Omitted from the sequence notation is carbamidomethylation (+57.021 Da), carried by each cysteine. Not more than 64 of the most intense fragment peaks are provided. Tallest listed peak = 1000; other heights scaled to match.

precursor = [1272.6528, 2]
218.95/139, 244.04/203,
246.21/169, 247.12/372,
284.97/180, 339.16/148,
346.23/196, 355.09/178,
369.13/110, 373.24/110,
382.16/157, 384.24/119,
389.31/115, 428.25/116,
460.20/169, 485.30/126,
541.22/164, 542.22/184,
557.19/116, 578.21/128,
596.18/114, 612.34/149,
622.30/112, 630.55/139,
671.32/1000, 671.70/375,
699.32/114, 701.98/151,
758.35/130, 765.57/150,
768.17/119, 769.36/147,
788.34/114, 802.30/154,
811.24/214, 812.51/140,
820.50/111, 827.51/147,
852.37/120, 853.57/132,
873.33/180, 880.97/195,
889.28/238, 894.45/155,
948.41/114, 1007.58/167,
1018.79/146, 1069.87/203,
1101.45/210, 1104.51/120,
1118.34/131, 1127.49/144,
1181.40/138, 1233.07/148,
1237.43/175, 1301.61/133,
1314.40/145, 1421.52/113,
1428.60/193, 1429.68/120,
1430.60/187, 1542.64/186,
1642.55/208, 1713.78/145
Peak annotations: [(671.32, "y6"), (247.12, "b2"), (1101.45, "y10"), (346.23, "b3"), (1428.60, "y13"), (542.22, "b5-NH3"), (873.33, "y8"), (541.22, "b5-H2O"), (612.34, "b6-H2O"), (769.36, "y7-NH3"), (1713.78, "y16"), (1429.68, "y13+i"), (557.19, "y5-NH3"), (373.24, "y3")]
Best match: VFVVNANSATIDVLDISDPSNPTR (probable, 90%)
PTMs: none
Mass error: +1.7 ppm
Intensity explained: 30%
Bond coverage: 8 of 23
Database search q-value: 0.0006
From protein: Hemolysin-type calcium-binding region (Tery_3467, Q10YW6)
Position in protein: 53-76
Organism: Trichodesmium erythraeum
Observed mass: 2543.291 Da

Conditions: This one is from Trichodesmium erythraeum IMS101. Sample details: strain: IMS101. Digestion enzyme: trypsin. Instrument used: Orbitrap Fusion. Fragments were measured at unit resolution, so match them within 0.5 m/z.